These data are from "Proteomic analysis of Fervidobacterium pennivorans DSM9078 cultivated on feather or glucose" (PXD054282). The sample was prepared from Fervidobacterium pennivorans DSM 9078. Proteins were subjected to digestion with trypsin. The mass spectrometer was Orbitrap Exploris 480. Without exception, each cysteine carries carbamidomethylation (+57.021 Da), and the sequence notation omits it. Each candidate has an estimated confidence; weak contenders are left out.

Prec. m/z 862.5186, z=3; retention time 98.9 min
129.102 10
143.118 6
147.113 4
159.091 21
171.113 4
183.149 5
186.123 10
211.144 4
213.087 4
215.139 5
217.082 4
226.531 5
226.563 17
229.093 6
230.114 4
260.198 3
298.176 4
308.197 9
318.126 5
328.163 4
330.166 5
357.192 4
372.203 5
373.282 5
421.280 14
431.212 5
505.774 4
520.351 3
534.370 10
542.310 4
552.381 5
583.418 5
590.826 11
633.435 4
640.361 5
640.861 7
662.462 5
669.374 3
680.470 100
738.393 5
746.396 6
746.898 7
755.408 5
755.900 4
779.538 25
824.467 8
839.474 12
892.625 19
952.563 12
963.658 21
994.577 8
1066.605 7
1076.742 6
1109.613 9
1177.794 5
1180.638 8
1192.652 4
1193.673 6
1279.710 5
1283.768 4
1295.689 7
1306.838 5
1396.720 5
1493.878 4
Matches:
#1 GLWGKPTVINNVETLALVPPIILK [99%]
Formula: C123H205N29O31 | Precursor mass error: -0.6 ppm | Share of listed intensity explained: 74% | Protein's organism: Fervidobacterium pennivorans | Residues whose order the peaks leave open: G1-L2, G4-K5, P6-V8, P20-I21
Peak labels:
  147.11 y1+
  260.20 y2+
  373.28 y3+
  583.42 y5+
  680.47 y6+
  779.54 y7+
  892.63 y8+
  963.66 y9+
  1076.74 y10+
  1177.79 y11+
  1306.84 y12+
  171.11 b2+
  357.19 b3+
  542.31 b5+
  839.47 b8+
  952.56 b9+
  1066.61 b10+
  1180.64 b11+
  590.83 b11++
  1279.71 b12+
  640.36 b12++
  755.41 b14++
  129.10 y1-H2O+
  746.40 b14-H2O++
  746.90 b14-NH3++
  143.12 a2+
  183.15 int PI-CO
  186.12 int GK
  211.14 int PI
  215.14 int TL
  229.09 int NN
  298.18 int PTV
  308.20 int PPI
  328.16 int NNV
  330.17 int VET
  372.20 int WGK
  421.28 int PPII
  159.09 immonium W
  640.86 b12++ iso1